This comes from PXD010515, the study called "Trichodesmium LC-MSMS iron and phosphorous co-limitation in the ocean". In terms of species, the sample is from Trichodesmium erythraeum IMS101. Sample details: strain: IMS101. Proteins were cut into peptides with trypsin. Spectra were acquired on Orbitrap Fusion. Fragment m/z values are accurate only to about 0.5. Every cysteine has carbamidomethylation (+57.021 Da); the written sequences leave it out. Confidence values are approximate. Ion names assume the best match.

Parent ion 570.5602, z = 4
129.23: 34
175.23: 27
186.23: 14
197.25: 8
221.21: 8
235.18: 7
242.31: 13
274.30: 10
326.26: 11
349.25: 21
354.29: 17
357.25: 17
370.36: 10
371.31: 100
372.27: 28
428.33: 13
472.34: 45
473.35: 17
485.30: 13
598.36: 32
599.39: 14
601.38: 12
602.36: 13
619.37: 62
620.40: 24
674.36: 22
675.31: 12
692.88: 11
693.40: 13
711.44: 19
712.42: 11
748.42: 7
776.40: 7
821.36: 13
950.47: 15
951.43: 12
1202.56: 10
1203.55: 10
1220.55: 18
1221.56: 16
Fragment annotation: y1 at 175.23 | y2 at 274.30 | y3 at 371.31 | y4 at 472.34 | y5 at 619.37 | y6 at 748.42 | y10 at 1220.55 | b2 at 242.31 | b3 at 370.36 | b4 at 485.30 | b5 at 598.36 | b6 at 711.44 | b12^2+ at 692.88 | y5-18 at 601.38 | y3-17 or b9^3+ at 354.29 | y3 iso1 at 372.27 | y4 iso1 at 473.35 | b5 iso1 at 599.39 | y5 iso1 at 620.40 | b6 iso1 at 712.42 | y10 iso1 at 1221.56
Sequences that fit:
  LKQDIIPNHPIDFEFTPVR, probability 99%
Formula: C106H163N27O29
Calculated monoisotopic mass: 2278.2110 Da
Matched intensity: 66%
Backbone bonds with an ion: 13 of 18
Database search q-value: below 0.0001
Precursor neutral mass: 2278.212 Da